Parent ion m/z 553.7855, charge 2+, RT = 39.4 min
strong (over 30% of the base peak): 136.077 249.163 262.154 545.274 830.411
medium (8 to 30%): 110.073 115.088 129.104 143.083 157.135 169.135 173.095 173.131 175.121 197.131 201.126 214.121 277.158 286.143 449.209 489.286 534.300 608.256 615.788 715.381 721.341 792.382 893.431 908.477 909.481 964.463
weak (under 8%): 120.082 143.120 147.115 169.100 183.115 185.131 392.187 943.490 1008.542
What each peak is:
y1 175.121
y2 262.154
y5 545.274
y7 715.381
y8 830.411
y9 943.490
b2 277.158
b3 392.187
b4 449.209
a2 249.163
internal-PA 169.100
internal-LN[Deamidated]G 286.143
imm(Y) 136.077
Proposed peptide: YLN[Deamidated]GIPADSR, confident, 99%
Mods: deamidation on N3; Molecular formula: C48H75N13O17; Precursor mass error: +14.5 ppm; Share of listed intensity explained: 60%; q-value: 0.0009; Stretches of unproven order: P6-D8

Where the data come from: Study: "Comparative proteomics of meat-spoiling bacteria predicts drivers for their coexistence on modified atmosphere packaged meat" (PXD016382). Experimental condition: material: bacterial cells; medium: meat simulation medium; time: exponential growth phase. Enzyme: trypsin. Note that the data were acquired on Q Exactive HF-X with HCD fragmentation.